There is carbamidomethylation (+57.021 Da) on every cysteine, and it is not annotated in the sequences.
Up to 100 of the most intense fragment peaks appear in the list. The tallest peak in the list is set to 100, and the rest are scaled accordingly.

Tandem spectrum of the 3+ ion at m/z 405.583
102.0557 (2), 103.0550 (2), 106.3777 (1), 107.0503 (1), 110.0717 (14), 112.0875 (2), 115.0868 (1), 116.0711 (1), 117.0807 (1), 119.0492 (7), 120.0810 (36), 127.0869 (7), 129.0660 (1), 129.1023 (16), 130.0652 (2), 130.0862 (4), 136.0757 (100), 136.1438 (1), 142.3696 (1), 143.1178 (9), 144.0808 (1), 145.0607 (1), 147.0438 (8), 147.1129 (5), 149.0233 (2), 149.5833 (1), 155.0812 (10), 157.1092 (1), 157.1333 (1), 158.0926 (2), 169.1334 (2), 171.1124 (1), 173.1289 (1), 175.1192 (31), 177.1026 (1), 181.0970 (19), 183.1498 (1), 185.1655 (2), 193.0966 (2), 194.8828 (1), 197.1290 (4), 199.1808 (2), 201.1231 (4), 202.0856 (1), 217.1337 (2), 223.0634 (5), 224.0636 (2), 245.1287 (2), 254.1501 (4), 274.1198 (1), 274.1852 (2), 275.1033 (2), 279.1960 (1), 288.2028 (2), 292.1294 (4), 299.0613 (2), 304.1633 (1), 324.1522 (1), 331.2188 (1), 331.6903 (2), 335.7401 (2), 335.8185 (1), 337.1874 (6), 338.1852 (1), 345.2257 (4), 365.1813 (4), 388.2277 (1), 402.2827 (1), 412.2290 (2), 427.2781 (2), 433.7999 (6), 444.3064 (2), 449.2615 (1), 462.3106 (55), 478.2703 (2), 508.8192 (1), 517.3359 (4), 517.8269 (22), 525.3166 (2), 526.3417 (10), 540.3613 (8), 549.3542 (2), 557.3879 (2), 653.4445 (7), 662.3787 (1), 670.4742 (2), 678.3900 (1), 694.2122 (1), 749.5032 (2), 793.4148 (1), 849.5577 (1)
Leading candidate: YQGPVLLIRR (99%)
Modified residues: none
Elemental formula: C56H95N17O13
Matched intensity: 57%
Backbone bonds with an ion: 8 of 9
Precursor neutral mass: 1213.727 Da
Stretches of unproven order: P4-V5
Explained peaks:
  112.09 imm R-NH3
  127.09 int. GP-CO
  136.08 imm Y
  155.08 int. GP
  157.11 y1-H2O
  158.09 y1-NH3
  169.13 int. PV-CO
  175.12 y1
  197.13 int. PV
  254.15 int. GPV
  274.12 b2-H2O
  275.10 b2-NH3
  279.20 y4²⁺
  292.13 b2
  331.22 y2
  335.74 y5²⁺
  427.28 y3-NH3
  433.80 y7²⁺
  444.31 y3
  462.31 y8²⁺
  517.83 y9-NH3²⁺
  526.34 y9²⁺
  540.36 y4-NH3
  557.39 y4
  653.44 y5-NH3
  670.47 y5
  849.56 y7-NH3

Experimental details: The sample is from Homo sapiens. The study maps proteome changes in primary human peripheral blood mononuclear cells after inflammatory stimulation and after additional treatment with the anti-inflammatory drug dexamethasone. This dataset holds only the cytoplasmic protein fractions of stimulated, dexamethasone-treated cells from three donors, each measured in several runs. Sample details: material: peripheral blood mononuclear cells; treatment: inflammatory stimulation plus dexamethasone; extract: cytoplasmic proteins. Enzymatic digestion was performed using trypsin. The fragments were produced by HCD.